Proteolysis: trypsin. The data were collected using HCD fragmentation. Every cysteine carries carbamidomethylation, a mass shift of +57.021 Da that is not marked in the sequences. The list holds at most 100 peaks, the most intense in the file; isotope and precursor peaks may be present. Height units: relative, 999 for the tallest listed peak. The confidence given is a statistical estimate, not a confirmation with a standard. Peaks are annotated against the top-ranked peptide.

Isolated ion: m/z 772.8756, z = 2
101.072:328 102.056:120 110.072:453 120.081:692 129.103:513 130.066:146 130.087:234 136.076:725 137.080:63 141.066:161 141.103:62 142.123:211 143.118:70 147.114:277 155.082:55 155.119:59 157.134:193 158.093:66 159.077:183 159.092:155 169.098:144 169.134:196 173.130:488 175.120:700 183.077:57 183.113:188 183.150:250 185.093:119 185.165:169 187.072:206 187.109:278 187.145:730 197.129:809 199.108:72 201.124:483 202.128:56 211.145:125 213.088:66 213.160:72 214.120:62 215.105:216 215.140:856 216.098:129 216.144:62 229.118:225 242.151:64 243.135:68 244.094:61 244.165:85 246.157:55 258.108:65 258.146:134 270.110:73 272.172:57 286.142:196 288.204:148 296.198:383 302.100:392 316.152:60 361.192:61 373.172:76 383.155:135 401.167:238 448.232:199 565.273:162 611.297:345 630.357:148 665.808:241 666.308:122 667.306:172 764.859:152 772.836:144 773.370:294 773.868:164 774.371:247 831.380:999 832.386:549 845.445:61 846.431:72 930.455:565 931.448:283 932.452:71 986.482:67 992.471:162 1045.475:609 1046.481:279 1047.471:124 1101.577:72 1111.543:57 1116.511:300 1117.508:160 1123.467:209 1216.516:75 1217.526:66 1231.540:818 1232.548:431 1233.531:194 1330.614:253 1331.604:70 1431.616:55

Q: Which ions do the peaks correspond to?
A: y1 +R = 175.120, y3 +SW = 448.232, y4 +Y = 611.297, y6 +GY = 831.380, y7 +V = 930.455, y8 +D = 1045.475, y9 +A = 1116.511, y10 +N(+0.98) = 1231.540, y11 +V = 1330.614, y11++ = 665.808, b2 +LT = 215.140, y1-NH3 = 158.093, b2-H2O = 197.129, b3-H2O = 296.198, a2 = 187.145, int. N(+0.98)A-CO = 159.077, int. TV-CO = 173.130, int. TV-H2O = 183.113, int. N(+0.98)A = 187.072, int. VN(+0.98)-CO = 187.109, int. TV = 201.124, int. VN(+0.98) = 215.105, int. VN(+0.98)A = 286.142, int. N(+0.98)AD = 302.100, int. TVN(+0.98) = 316.152, int. VN(+0.98)AD = 401.167, imm(Y) = 136.076, imm(W) = 159.092, imm(Y) isotope = 137.080, int. TV isotope = 202.128, b2 isotope = 216.144, y11++ isotope = 666.308, y6 isotope = 832.386, y8 isotope = 1046.481, y9 isotope = 1117.508, y10 isotope = 1232.548

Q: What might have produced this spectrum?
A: LTVN(+0.98)ADVGYYSWR
Chance of being right: 99%
Alternatives: nothing close

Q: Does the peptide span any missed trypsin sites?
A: None.

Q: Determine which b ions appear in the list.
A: b2.

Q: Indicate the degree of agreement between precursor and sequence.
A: The theoretical value, m/z 772.8726, yields a relative error of +3.8 ppm.

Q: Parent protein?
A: START domain-containing protein 10 (STARD10, Q9Y365), residues 108 to 120.